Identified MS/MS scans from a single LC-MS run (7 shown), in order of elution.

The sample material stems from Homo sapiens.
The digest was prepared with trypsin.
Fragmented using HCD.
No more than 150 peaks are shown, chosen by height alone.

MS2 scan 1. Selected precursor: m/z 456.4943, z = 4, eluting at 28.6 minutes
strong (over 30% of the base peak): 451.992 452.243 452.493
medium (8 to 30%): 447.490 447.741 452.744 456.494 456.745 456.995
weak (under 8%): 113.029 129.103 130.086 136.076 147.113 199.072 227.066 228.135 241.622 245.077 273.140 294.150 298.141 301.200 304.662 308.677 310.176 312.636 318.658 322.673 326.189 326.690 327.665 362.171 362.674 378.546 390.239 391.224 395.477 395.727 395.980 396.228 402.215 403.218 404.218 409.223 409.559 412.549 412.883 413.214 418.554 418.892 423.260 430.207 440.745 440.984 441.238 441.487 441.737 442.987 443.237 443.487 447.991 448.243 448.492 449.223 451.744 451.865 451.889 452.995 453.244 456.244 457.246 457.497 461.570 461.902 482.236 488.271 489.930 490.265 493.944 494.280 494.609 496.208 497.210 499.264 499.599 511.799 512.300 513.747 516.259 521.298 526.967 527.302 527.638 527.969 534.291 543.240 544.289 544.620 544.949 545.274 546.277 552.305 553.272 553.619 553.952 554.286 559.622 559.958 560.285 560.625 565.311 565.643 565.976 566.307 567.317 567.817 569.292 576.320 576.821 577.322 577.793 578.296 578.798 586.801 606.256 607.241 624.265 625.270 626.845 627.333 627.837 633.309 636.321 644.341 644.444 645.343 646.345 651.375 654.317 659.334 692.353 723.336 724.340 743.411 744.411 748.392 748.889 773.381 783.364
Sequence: EDVRATEKDKVEIYK
Estimated confidence: 99%
Fragment assignments: 129.103 y1-H2O | 130.086 y1-NH3 | 136.076 imm Y | 147.113 y1 | 227.066 b2-H2O | 241.622 b4-H2O(2+) | 245.077 b2 | 310.176 y2 | 326.189 y5(2+) | 326.690 y5(2+) iso1 | 327.665 b6-H2O(2+) | 390.239 y6(2+) | 395.477 y13(4+) | 395.727 y13(4+) iso1 | 395.980 y13(4+) iso2 | 396.228 y13(4+) iso3 | 423.260 y3 | 451.992 parent-H2O(4+) | 452.243 parent-NH3(4+) | 452.493 parent-NH3(4+) iso1 | 452.744 parent-NH3(4+) iso2 | 452.995 parent-NH3(4+) iso3 | 456.494 parent(4+) | 456.745 parent(4+) iso1 | 456.995 parent(4+) iso2 | 457.246 parent(4+) iso3 | 482.236 b4-H2O | 493.944 y12(3+) | 494.280 y12(3+) iso1 | 511.799 y8(2+) | 512.300 y8(2+) iso1 | 513.747 b9-H2O(2+) | 526.967 y13(3+) | 527.302 y13(3+) iso1 | 527.638 y13(3+) iso2 | 527.969 y13(3+) iso3 | 534.291 y4-H2O | 552.305 y4 | 553.272 b5-H2O | 559.622 b14(3+) | 559.958 b14(3+) iso1 | 565.311 y14(3+) | 565.643 y14(3+) iso1 | 565.976 y14(3+) iso2 | 566.307 y14(3+) iso3 | 567.317 y9-H2O(2+) | 567.817 y9-H2O(2+) iso1 | 576.320 y9(2+) | 576.821 y9(2+) iso1 | 577.322 y9(2+) iso2 | 577.793 b10-H2O(2+) | 578.296 b10-H2O(2+) iso1 | 578.798 b10-H2O(2+) iso2 | 586.801 b10(2+) | 626.845 y10(2+) | 627.333 b11-H2O(2+) | 627.837 b11-H2O(2+) iso1 | 651.375 y5 | 654.317 b6-H2O | 748.392 b13-H2O(2+) | 748.889 b13-H2O(2+) iso1 | 783.364 b7-H2O

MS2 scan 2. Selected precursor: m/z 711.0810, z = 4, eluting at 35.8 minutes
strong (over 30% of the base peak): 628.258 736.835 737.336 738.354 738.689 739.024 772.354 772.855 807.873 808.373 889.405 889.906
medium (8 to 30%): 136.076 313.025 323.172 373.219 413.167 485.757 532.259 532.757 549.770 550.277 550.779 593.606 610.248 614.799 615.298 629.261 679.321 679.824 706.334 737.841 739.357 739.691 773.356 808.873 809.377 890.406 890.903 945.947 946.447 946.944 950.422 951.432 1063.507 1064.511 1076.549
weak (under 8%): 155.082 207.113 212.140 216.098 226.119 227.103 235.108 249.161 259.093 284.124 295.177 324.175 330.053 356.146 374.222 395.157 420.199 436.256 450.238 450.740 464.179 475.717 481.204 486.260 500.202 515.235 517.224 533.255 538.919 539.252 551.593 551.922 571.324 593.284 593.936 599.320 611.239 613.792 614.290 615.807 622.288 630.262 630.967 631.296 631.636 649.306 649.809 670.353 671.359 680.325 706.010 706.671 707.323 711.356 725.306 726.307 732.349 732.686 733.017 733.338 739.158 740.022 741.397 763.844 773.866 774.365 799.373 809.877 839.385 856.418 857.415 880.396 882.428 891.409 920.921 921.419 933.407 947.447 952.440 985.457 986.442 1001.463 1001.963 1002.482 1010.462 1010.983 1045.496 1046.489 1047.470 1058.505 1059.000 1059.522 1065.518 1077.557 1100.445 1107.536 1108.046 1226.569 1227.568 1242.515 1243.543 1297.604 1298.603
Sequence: GPEESQPPQLYAADEEEAPGTRDPTR with an M+1 precursor
Estimated confidence: 90%
Fragment assignments: 136.076 imm Y | 155.082 b2 | 207.113 int YA-CO | 216.098 int SQ | 226.119 int QP | 227.103 int PE | 235.108 int YA | 259.093 int EE | 284.124 b3 | 323.172 int QPP | 324.175 int QPP iso1 | 356.146 int PEE | 373.219 y3 | 374.222 y3 iso1 | 395.157 b4-H2O | 413.167 b4 | 436.256 int PPQL | 450.238 y8(2+) | 450.740 y8(2+) iso1 | 485.757 y9(2+) | 486.260 y9(2+) iso1 | 500.202 b5 | 515.235 y14(3+) | 538.919 y15(3+) | 539.252 y15(3+) iso1 | 550.277 y10(2+) | 550.779 y10(2+) iso1 | 599.320 int PPQLY | 610.248 b6-H2O | 614.799 y11(2+) | 615.298 y11(2+) iso1 | 628.258 b6 | 629.261 b6 iso1 | 630.262 b6 iso2 | 630.967 y17(3+) | 631.296 y17(3+) iso1 | 631.636 y17(3+) iso2 | 670.353 int PPQLYA | 671.359 int PPQLYA iso1 | 679.321 y12(2+) | 679.824 y12(2+) iso1 | 680.325 y12(2+) iso2 | 706.010 y19(3+) | 706.334 parent-H2O(4+) | 725.306 b7 | 726.307 b7 iso1 | 736.835 y13(2+) | 737.336 y13(2+) iso1 | 737.841 y13(2+) iso2 | 738.354 y20(3+) | 738.689 y20(3+) iso1 | 739.024 y20(3+) iso2 | 739.357 y20(3+) iso3 | 763.844 y14-NH3(2+) | 772.354 y14(2+) | 772.855 y14(2+) iso1 | 773.356 y14(2+) iso2 | 807.873 y15(2+) | 808.373 y15(2+) iso1 | 808.873 y15(2+) iso2 | 809.377 y15(2+) iso3 | 880.396 y16-H2O(2+) | 889.405 y16(2+) | 889.906 y16(2+) iso1 | 890.406 y16(2+) iso2 | 890.903 y16(2+) iso3 | 945.947 y17(2+) | 946.447 y17(2+) iso1 | 946.944 y17(2+) iso2 | 947.447 y17(2+) iso3 | 950.422 b9 | 951.432 b9 iso1 | 952.440 b9 iso2 | 1001.463 y18-NH3(2+) | 1001.963 y18-NH3(2+) iso1 | 1045.496 b10-H2O | 1058.505 y19(2+) | 1059.000 y19(2+) iso1 | 1063.507 b10 | 1064.511 b10 iso1 | 1065.518 b10 iso2 | 1226.569 b11 | 1227.568 b11 iso1 | 1297.604 b12 | 1298.603 b12 iso1

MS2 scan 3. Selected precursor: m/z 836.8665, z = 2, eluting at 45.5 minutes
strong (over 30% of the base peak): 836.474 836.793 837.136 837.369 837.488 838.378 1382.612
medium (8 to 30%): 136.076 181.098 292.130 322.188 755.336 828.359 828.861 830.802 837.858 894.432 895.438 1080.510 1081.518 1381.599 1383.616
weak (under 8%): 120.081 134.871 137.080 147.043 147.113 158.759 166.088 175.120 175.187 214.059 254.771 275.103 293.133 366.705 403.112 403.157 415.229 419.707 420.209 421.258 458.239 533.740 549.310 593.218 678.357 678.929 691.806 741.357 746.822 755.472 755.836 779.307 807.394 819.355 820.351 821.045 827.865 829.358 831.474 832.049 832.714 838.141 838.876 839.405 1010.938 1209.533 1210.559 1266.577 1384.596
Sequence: YQN[+0.9840]GEWSEEQVFR
Estimated confidence: 99%
Fragment assignments: 120.081 imm F | 136.076 imm Y | 137.080 imm Y iso1 | 175.120 y1 | 275.103 b2-NH3 | 292.130 b2 | 293.133 b2 iso1 | 322.188 y2 | 421.258 y3 | 549.310 y4 | 593.218 b5 | 678.357 y5 | 746.822 y12-NH3(2+) | 755.336 y12(2+) | 755.836 y12(2+) iso1 | 779.307 b6 | 807.394 y6 | 827.865 parent-H2O(2+) | 828.359 parent-NH3(2+) | 828.861 parent-NH3(2+) iso1 | 829.358 parent-NH3(2+) iso2 | 894.432 y7 | 895.438 y7 iso1 | 1080.510 y8 | 1081.518 y8 iso1 | 1266.577 y10 | 1381.599 y11 | 1382.612 y11 iso1 | 1383.616 y11 iso2

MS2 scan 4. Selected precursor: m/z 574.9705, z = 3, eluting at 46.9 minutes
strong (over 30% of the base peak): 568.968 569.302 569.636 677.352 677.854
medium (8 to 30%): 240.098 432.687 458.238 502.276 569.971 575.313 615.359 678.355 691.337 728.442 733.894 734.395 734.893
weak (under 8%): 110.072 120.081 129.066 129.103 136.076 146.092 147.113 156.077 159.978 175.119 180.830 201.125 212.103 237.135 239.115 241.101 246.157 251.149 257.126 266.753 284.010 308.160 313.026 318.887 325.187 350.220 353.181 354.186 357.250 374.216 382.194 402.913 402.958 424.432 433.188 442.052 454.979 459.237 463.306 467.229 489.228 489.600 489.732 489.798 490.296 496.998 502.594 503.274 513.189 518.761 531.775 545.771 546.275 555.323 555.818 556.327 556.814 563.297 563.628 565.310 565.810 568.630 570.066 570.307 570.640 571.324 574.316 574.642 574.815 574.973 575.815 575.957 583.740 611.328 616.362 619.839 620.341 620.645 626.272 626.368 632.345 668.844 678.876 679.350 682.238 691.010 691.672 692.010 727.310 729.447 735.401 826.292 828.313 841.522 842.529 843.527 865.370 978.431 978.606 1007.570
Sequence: QQIN[+0.9840]EMHLLIQQAR
Estimated confidence: 99%
Fragment assignments: 110.072 imm H | 175.119 y1 | 239.115 b2-H2O | 240.098 b2-NH3 | 241.101 b2-NH3 iso1 | 246.157 y2 | 251.149 int HL | 257.126 b2 | 353.181 b3-NH3 | 354.186 b3-NH3 iso1 | 374.216 y3 | 382.194 int MHL | 432.687 b7-H2O(2+) | 433.188 b7-H2O(2+) iso1 | 467.229 b4-H2O | 489.228 b8-H2O(2+) | 489.600 y12(3+) | 489.732 b8-H2O(2+) iso1 | 489.798 y8(2+) | 490.296 y8(2+) iso1 | 502.276 y4 | 545.771 b9-H2O(2+) | 546.275 b9-H2O(2+) iso1 | 555.323 y9(2+) | 568.968 parent-H2O(3+) | 569.302 parent-NH3(3+) | 569.636 parent-NH3(3+) iso1 | 569.971 parent-NH3(3+) iso2 | 570.307 parent-NH3(3+) iso3 | 574.973 parent(3+) | 611.328 b10(2+) | 615.359 y5 | 616.362 y5 iso1 | 619.839 y10(2+) | 620.341 y10(2+) iso1 | 668.844 y11-NH3(2+) | 677.352 y11(2+) | 677.854 y11(2+) iso1 | 678.355 y11(2+) iso2 | 727.310 b6-H2O | 728.442 y6 | 729.447 y6 iso1 | 733.894 y12(2+) | 734.395 y12(2+) iso1 | 734.893 y12(2+) iso2 | 735.401 y12(2+) iso3 | 841.522 y7 | 842.529 y7 iso1 | 843.527 y7 iso2 | 978.431 b8-NH3

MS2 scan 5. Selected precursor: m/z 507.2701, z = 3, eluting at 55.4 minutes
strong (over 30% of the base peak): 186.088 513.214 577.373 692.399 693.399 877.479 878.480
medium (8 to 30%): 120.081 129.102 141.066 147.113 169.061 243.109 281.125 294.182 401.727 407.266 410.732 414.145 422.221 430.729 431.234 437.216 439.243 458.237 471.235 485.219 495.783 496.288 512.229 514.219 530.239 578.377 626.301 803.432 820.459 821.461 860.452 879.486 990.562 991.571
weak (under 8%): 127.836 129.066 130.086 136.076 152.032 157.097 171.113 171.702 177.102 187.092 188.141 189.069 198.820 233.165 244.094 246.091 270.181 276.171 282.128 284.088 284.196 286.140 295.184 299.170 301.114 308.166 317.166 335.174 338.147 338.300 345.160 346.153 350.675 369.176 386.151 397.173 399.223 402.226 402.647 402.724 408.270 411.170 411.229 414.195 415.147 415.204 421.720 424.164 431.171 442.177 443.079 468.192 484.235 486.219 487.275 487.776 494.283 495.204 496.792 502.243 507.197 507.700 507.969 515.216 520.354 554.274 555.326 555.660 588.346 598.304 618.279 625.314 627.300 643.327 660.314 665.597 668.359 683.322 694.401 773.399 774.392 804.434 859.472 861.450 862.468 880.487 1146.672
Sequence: ANGMGVIGQDGLLFK
Estimated confidence: 99%
Fragment assignments: 120.081 imm F | 129.102 y1-H2O | 130.086 y1-NH3 | 147.113 y1 | 157.097 int GV | 169.061 b2-NH3 | 171.113 int IG | 186.088 b2 | 187.092 b2 iso1 | 189.069 int GM | 243.109 b3 | 244.094 int QD | 246.091 int GMG | 270.181 int GVI | 276.171 y2-H2O | 284.196 int GLL | 286.140 int DGL | 294.182 y2 | 295.184 y2 iso1 | 299.170 int IGQ | 301.114 int GQD | 345.160 int GMGV | 399.223 int DGLL | 401.727 y7-H2O(2+) | 402.226 y7-H2O(2+) iso1 | 402.724 y7-H2O(2+) iso2 | 407.266 y3 | 408.270 y3 iso1 | 410.732 y7(2+) | 414.145 b5-NH3 | 415.147 b5-NH3 iso1 | 430.729 y8-NH3(2+) | 431.171 b5 | 431.234 y8-NH3(2+) iso1 | 439.243 y8(2+) | 487.275 y9-NH3(2+) | 487.776 y9-NH3(2+) iso1 | 495.783 y9(2+) | 496.288 y9(2+) iso1 | 496.792 y9(2+) iso2 | 502.243 a6 | 512.229 b6-H2O | 513.214 b6-NH3 | 514.219 b6-NH3 iso1 | 520.354 y4 | 530.239 b6 | 577.373 y5 | 578.377 y5 iso1 | 625.314 b7-H2O | 626.301 b7-NH3 | 627.300 b7-NH3 iso1 | 643.327 b7 | 683.322 b8-NH3 | 692.399 y6 | 693.399 y6 iso1 | 694.401 y6 iso2 | 803.432 y7-NH3 | 804.434 y7-NH3 iso1 | 820.459 y7 | 821.461 y7 iso1 | 859.472 y8-H2O | 860.452 y8-NH3 | 861.450 y8-NH3 iso1 | 877.479 y8 | 878.480 y8 iso1 | 879.486 y8 iso2 | 880.487 y8 iso3 | 990.562 y9 | 991.571 y9 iso1

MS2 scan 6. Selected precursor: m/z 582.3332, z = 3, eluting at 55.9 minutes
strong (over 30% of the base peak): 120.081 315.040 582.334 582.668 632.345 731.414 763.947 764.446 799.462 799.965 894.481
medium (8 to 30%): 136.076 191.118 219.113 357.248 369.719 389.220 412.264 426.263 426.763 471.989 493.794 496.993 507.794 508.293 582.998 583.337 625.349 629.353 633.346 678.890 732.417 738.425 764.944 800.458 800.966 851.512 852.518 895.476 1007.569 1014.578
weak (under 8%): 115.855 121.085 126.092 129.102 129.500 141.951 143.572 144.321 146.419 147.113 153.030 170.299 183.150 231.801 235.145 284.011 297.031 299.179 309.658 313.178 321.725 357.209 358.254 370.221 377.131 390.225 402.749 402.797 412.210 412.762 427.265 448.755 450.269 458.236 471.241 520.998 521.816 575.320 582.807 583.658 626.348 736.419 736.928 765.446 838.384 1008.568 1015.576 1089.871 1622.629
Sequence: FAK[+42.0106]VHILYVGSMPLK
Estimated confidence: 90%
Runners-up: [+42.0106]-FAKVHILYVGSMPLK, probability 5%
Localization is not certain.
Fragment assignments (best match): 120.081 imm F | 121.085 imm F iso1 | 126.092 imm K(ac)-NH3 | 129.102 y1-H2O | 136.076 imm Y | 147.113 y1 | 191.118 a2 | 219.113 b2 | 313.178 b5(2+) | 357.209 y7-H2O(2+) | 357.248 y3 | 358.254 y3 iso1 | 369.719 b6(2+) | 370.221 b6(2+) iso1 | 389.220 b3 | 390.225 b3 iso1 | 426.263 b7(2+) | 426.763 b7(2+) iso1 | 427.265 b7(2+) iso2 | 507.794 b8(2+) | 508.293 b8(2+) iso1 | 575.320 y5 | 582.334 parent(3+) | 582.668 parent(3+) iso1 | 582.998 parent(3+) iso2 | 583.337 parent(3+) iso3 | 625.349 b5 | 626.348 b5 iso1 | 629.353 b11(2+) | 632.345 y6 | 633.346 y6 iso1 | 678.890 y12(2+) | 731.414 y7 | 732.417 y7 iso1 | 738.425 b6 | 763.947 y13(2+) | 764.446 y13(2+) iso1 | 764.944 y13(2+) iso2 | 765.446 y13(2+) iso3 | 799.462 y14(2+) | 799.965 y14(2+) iso1 | 851.512 b7 | 852.518 b7 iso1 | 894.481 y8 | 1007.569 y9 | 1008.568 y9 iso1 | 1014.578 b8 | 1015.576 b8 iso1

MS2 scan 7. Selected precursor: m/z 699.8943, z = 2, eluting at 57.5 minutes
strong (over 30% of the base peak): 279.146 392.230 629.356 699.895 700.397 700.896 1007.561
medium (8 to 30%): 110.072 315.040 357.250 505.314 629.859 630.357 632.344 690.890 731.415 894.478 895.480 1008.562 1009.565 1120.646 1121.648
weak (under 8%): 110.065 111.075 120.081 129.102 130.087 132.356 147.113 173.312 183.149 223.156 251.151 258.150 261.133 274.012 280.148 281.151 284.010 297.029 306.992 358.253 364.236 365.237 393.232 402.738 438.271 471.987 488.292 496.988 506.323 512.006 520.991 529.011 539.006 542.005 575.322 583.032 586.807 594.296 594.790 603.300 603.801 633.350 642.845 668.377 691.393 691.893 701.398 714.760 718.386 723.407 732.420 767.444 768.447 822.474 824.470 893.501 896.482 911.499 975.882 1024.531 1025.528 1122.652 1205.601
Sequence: [+42.0106]-VHILYVGSMPLK
Estimated confidence: 99%
Fragment assignments: 110.072 imm H | 111.075 imm H iso1 | 129.102 y1-H2O | 130.087 y1-NH3 | 147.113 y1 | 251.151 a2 | 261.133 b2-H2O | 279.146 b2 | 280.148 b2 iso1 | 281.151 b2 iso2 | 357.250 y3 | 358.253 y3 iso1 | 364.236 a3 | 365.237 a3 iso1 | 392.230 b3 | 393.232 b3 iso1 | 488.292 y4 | 505.314 b4 | 575.322 y5 | 629.356 y11(2+) | 629.859 y11(2+) iso1 | 630.357 y11(2+) iso2 | 632.344 y6 | 633.350 y6 iso1 | 668.377 b5 | 690.890 parent-H2O(2+) | 691.393 parent-H2O(2+) iso1 | 691.893 parent-H2O(2+) iso2 | 699.895 parent(2+) | 700.397 parent(2+) iso1 | 700.896 parent(2+) iso2 | 701.398 parent(2+) iso3 | 731.415 y7 | 732.420 y7 iso1 | 767.444 b6 | 768.447 b6 iso1 | 824.470 b7 | 894.478 y8 | 895.480 y8 iso1 | 896.482 y8 iso2 | 911.499 b8 | 1007.561 y9 | 1008.562 y9 iso1 | 1009.565 y9 iso2 | 1024.531 b9-H2O | 1025.528 b9-H2O iso1 | 1120.646 y10 | 1121.648 y10 iso1 | 1122.652 y10 iso2